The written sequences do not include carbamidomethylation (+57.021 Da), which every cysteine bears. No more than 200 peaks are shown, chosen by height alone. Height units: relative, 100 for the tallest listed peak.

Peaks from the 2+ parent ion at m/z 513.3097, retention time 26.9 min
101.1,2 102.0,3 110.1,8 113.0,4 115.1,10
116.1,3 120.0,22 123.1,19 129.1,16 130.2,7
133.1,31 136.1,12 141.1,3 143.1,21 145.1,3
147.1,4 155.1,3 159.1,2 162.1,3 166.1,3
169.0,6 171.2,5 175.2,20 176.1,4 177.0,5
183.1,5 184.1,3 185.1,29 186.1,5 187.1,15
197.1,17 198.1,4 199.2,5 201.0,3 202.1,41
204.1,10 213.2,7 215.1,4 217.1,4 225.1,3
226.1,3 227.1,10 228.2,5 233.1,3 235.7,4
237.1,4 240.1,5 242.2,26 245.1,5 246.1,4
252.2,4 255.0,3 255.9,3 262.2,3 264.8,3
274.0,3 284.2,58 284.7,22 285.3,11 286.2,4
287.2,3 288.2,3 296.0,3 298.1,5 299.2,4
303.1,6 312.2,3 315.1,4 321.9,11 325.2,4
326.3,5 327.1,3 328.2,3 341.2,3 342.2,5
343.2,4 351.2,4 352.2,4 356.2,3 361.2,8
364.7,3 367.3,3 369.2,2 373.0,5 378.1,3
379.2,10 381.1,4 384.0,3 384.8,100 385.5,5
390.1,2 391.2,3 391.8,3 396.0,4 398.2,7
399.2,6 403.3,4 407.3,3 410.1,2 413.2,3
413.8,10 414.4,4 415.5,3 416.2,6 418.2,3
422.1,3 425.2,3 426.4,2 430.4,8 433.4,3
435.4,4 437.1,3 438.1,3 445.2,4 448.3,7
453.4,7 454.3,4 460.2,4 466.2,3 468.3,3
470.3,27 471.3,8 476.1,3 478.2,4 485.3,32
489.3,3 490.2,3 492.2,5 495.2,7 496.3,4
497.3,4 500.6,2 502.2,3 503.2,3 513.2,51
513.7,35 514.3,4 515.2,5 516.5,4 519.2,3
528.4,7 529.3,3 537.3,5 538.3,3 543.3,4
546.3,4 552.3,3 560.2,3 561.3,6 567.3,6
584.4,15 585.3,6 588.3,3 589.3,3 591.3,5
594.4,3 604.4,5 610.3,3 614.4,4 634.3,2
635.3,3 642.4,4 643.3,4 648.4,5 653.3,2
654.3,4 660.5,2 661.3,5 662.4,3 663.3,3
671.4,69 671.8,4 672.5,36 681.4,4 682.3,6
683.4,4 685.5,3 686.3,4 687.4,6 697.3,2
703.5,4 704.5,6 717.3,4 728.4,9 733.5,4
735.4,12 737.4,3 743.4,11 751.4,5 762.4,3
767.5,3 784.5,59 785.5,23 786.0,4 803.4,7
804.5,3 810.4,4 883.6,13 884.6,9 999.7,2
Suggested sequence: AAVLSNPVVR
How sure: 99%
Share of listed intensity explained: 20%
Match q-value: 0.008
Source protein: G8 domain-containing protein (CHLRE_06g279700v5, A0A2K3DPJ3)
Taxon: Chlamydomonas reinhardtii
Stretches of unproven order: P7-V9
Fragment matches: 175.2 -> y(1) +R, 470.3 -> y(4) +PVV, 584.4 -> y(5) +N, 671.4 -> y(6) +S, 784.5 -> y(7) +L, 883.6 -> y(8) +V, 143.1 -> b(2) +AA, 242.2 -> b(3) +V, 635.3 -> b(7)-H2O, 735.4 -> b(8)-NH3, 115.1 -> a(2), 471.3 -> y(4) M+1, 585.3 -> y(5) M+1, 785.5 -> y(7) M+1, 884.6 -> y(8) M+1

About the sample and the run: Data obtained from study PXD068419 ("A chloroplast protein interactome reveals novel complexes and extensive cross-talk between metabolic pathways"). The sample analysed here came from Chlamydomonas reinhardtii. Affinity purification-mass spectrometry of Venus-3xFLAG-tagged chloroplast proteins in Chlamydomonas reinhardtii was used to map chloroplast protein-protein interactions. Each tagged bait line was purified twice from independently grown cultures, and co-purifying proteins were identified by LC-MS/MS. Experimental condition: material: cells; genotype: expressing Venus-3xFLAG-tagged chloroplast protein; treatment: anti-FLAG affinity purification; medium: TP medium, air bubbling, 150 umol photons m-2 s-1 light; extract: FLAG pull-down eluate, in-gel tryptic digest. Enzyme used for proteolysis: trypsin. Data were collected on Orbitrap Fusion Lumos. Fragment m/z values are accurate only to about 0.5.